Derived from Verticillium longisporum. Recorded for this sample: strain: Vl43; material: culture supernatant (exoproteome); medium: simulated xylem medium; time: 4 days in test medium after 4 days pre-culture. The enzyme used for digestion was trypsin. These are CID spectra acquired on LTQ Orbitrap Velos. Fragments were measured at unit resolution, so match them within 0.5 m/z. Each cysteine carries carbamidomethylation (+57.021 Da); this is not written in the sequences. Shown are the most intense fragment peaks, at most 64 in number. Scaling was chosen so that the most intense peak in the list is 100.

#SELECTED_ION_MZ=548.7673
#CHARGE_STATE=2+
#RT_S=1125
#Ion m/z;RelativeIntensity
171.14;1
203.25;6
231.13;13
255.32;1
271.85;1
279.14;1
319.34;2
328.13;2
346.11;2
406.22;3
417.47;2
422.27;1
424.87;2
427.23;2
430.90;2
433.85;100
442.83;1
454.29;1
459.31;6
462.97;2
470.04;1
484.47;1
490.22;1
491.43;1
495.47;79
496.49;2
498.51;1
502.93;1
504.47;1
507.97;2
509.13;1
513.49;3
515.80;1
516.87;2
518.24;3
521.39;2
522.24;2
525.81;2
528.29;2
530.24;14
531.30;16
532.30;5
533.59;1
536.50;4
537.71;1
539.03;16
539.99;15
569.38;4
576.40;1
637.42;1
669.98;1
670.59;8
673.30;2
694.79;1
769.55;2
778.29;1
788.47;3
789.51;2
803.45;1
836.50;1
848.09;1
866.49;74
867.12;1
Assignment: SE(me)PVTYSGSR
Chance of being right: 0.85
Lower-ranked matches: none
Chemical formula: C46H73N13O18
Calculated monoisotopic mass: 1095.5197 Da
Explained intensity: 47%
Measured neutral mass: 1095.520 Da
Order not shown by the fragments: S1-E2, V4-T5, S7-R10
Peak assignments: {"203.25": "a_2+", "231.13": "b_2+", "406.22": "y_4+", "433.85": "y_8++", "528.29": "b_5+", "569.38": "y_5+", "769.55": "y_7+", "866.49": "y_8+"}